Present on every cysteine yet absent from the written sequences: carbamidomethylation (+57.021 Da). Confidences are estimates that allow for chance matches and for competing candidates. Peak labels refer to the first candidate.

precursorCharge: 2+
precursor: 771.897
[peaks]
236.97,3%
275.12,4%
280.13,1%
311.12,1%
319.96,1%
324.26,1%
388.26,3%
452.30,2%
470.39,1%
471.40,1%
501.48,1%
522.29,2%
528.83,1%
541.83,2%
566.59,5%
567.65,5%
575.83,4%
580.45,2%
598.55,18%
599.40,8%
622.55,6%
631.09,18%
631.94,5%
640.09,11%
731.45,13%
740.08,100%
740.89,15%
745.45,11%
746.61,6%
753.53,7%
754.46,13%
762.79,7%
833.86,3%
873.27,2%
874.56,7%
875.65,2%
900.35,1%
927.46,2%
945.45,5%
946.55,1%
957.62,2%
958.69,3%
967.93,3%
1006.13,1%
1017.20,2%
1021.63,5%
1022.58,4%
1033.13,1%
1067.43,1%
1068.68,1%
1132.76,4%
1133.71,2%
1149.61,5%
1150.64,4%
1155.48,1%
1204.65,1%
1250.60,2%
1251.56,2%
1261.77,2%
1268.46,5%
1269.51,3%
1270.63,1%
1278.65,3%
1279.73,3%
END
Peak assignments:
- 275.12: y(2)
- 388.26: y(3)
- 580.45: y(5)-H2O
- 598.55: y(5)
- 599.40: y(5) 13C
- 631.09: y(10)-H2O^2
- 640.09: y(10)^2
- 745.45: y(6)
- 746.61: y(6) 13C
- 874.56: y(7)
- 875.65: y(7) 13C
- 927.46: b(7)-H2O
- 945.45: b(7)
- 946.55: b(7) 13C
- 1021.63: y(8)
- 1149.61: y(9)
- 1150.64: y(9) 13C
- 1250.60: b(10)-H2O
- 1251.56: b(10)-NH3
- 1268.46: b(10)
- 1269.51: b(10) 13C
- 1278.65: y(10)
- 1279.73: y(10) 13C
Top candidate: TYEQM(ox)EFPLLKK
Est. probability: 99%
PTMs: oxidation on M5; Chemical formula: C71H111N15O21S; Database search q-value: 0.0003; Protein: Activity-dependent neuroprotector homeobox protein (ADNP, Q9H2P0); Measured neutral mass: 1541.779 Da; Order not shown by the fragments: T1-Y2, P8-L9

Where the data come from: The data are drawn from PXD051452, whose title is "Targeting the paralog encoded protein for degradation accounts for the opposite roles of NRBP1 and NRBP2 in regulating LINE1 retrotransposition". The sample comes from Homo sapiens. Sample conditions: strain: MCF-7; material: cells; extract: immunoprecipitate, in-gel trypsin digest. Digestion enzyme: trypsin. Fragments were measured at unit resolution, so match them within 0.5 m/z.